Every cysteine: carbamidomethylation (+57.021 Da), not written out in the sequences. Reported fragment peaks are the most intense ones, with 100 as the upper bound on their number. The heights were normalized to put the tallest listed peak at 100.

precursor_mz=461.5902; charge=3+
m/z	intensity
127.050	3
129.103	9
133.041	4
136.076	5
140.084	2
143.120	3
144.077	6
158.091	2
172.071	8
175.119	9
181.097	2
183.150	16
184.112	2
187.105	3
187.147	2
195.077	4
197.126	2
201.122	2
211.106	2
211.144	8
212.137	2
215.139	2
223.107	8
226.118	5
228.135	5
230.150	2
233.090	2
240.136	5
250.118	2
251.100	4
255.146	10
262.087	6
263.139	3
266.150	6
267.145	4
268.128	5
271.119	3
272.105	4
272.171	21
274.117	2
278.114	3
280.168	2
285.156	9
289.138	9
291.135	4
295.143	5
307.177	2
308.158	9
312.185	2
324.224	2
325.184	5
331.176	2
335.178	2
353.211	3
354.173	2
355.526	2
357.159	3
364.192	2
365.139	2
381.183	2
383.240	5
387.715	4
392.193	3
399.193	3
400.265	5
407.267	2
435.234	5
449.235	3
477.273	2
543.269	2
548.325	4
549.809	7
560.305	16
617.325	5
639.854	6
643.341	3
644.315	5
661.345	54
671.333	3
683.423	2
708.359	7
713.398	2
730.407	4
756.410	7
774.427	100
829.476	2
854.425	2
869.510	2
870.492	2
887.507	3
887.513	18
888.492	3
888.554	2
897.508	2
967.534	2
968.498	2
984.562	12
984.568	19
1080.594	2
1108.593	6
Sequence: NGLNPILTCKPR (confidence 0.99)
Modified residues: only the fixed ones | Chemical formula: C59H103N19O17S | Error: -0.9 ppm | Matched intensity: 63% | Backbone bonds with an ion: 10 of 11 | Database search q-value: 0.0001 | Protein's organism: Oryctolagus cuniculus
Peak identities:
  774.427 y6
  661.345 y5
  272.171 y2
  984.568 y8
  887.513 y7
  560.305 y4
  183.150 int PI-CO
  255.146 y2-NH3
  285.156 b3
  175.119 y1
  172.071 b2
  211.144 int PI
  549.809 y9^2+
  756.410 y6-H2O
  262.087 int TC
  144.077 a2
  400.265 y3
  644.315 y5-NH3
  268.128 b3-NH3
  325.184 int LNP
  228.135 int LN
  383.240 y3-NH3
  387.715 y6^2+
  267.145 b3-H2O
  133.041 imm. C(cam)
  399.193 b4
  643.341 y5-H2O
  215.139 int LT
  713.398 int PILTCK
  543.269 y4-NH3
  869.510 y7-H2O
  381.183 b4-H2O
  870.492 y7-NH3
  1080.594 y9-H2O
  158.091 y1-NH3
  331.176 y5^2+
  967.534 y8-NH3

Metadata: Sample species: Oryctolagus cuniculus. Recorded for this sample: strain: paternal line R; material: seminal plasma; extract: 1D SDS-PAGE gel slices, in-gel trypsin digest. Proteins were digested with trypsin. Run on TripleTOF 5600.